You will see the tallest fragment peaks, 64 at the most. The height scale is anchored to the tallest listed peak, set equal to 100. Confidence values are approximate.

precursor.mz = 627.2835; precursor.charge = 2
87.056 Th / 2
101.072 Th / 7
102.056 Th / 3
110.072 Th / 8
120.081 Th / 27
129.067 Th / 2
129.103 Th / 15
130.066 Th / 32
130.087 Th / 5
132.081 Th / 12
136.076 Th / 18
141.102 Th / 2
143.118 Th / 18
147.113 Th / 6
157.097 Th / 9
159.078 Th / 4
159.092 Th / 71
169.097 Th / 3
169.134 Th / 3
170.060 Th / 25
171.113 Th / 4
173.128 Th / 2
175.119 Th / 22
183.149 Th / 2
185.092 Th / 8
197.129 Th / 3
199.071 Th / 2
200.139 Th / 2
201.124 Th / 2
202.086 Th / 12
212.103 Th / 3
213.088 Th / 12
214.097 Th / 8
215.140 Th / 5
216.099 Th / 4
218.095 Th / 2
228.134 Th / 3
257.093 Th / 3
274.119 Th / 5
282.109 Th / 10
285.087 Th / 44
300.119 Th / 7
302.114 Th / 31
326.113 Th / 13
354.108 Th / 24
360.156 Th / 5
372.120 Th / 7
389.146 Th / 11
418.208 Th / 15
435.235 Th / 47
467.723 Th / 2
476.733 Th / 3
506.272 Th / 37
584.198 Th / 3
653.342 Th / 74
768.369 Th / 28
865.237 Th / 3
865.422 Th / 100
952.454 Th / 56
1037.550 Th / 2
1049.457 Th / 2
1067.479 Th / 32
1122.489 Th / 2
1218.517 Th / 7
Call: WDSPDFAPYR
Assignment confidence: near certain
Also possible: none
PTMs: none; Elemental formula: C59H76N14O17; Theoretical neutral mass: 1252.5513 Da; Matched intensity: 68%; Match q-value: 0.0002; Measured neutral mass: 1252.552 Da; Order not fixed by the main ion series: P8-Y9
Marked peaks:
87.056 Th / 2 = ?
101.072 Th / 7 = ?
102.056 Th / 3 = ?
110.072 Th / 8 = ?
120.081 Th / 27 = Imm-F
129.067 Th / 2 = ?
129.103 Th / 15 = ?
130.066 Th / 32 = ?
130.087 Th / 5 = ?
132.081 Th / 12 = ?
136.076 Th / 18 = Imm-Y
141.102 Th / 2 = int. AP-CO
143.118 Th / 18 = ?
147.113 Th / 6 = ?
157.097 Th / 9 = int. SP-CO
159.078 Th / 4 = ?
159.092 Th / 71 = Imm-W
169.097 Th / 3 = int. AP
169.134 Th / 3 = ?
170.060 Th / 25 = ?
171.113 Th / 4 = ?
173.128 Th / 2 = ?
175.119 Th / 22 = y1
183.149 Th / 2 = ?
185.092 Th / 8 = int. SP
197.129 Th / 3 = ?
199.071 Th / 2 = ?
200.139 Th / 2 = ?
201.124 Th / 2 = ?
202.086 Th / 12 = ?
212.103 Th / 3 = ?
213.088 Th / 12 = int. PD
214.097 Th / 8 = ?
215.140 Th / 5 = ?
216.099 Th / 4 = ?
218.095 Th / 2 = ?
228.134 Th / 3 = ?
257.093 Th / 3 = ?
274.119 Th / 5 = a2
282.109 Th / 10 = int. DSP-H2O
285.087 Th / 44 = ?
300.119 Th / 7 = int. DSP
302.114 Th / 31 = b2
326.113 Th / 13 = ?
354.108 Th / 24 = ?
360.156 Th / 5 = int. PDF
372.120 Th / 7 = ?
389.146 Th / 11 = b3
418.208 Th / 15 = y3-NH3
435.235 Th / 47 = y3
467.723 Th / 2 = y8-H2O^2+
476.733 Th / 3 = y8^2+
506.272 Th / 37 = y4
584.198 Th / 3 = ?
653.342 Th / 74 = y5
768.369 Th / 28 = y6
865.237 Th / 3 = ?
865.422 Th / 100 = y7
952.454 Th / 56 = y8
1037.550 Th / 2 = ?
1049.457 Th / 2 = ?
1067.479 Th / 32 = y9
1122.489 Th / 2 = ?
1218.517 Th / 7 = ?

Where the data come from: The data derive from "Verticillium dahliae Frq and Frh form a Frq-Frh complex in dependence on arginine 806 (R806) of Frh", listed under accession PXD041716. Organism(s): Verticillium dahliae JR2. Sample details: strain: JR2; material: mycelium; medium: simulated xylem medium; time: 2 days; extract: GFP pull-down eluate. The digesting enzyme was trypsin. The experiment used Q Exactive HF as its mass spectrometer. Note that fragments of known charge are reported as if singly charged.